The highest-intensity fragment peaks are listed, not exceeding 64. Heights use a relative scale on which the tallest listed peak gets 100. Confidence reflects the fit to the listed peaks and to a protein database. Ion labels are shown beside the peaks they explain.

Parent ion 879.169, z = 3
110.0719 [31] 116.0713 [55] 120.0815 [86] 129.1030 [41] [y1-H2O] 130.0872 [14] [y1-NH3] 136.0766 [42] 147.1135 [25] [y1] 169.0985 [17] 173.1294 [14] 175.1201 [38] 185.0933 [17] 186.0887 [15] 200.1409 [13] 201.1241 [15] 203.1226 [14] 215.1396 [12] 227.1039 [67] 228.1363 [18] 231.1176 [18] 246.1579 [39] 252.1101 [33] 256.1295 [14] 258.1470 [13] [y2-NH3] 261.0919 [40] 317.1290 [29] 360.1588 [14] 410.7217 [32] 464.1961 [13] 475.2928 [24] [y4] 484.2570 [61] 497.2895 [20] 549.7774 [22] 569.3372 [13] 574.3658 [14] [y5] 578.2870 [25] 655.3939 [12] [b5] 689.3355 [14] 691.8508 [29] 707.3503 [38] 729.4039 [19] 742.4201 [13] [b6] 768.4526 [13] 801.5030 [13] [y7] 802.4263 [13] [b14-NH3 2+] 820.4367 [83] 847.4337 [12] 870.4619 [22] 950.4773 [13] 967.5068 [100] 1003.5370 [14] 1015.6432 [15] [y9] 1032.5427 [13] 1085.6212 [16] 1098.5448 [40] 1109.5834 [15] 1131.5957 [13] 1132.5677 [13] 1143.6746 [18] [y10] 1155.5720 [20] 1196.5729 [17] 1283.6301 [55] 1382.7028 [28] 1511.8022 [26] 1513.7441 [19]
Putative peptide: LK(+57.02)QEVSPALNNLQQTLNIVTVQK (very weak) or (+57.02)-LKQEVSPALNNLQQTLNIVTVQK (very weak)

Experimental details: Species of origin: Homo sapiens. Proteins were subjected to digestion with trypsin. Tandem mass spectra were obtained on Q Exactive HF.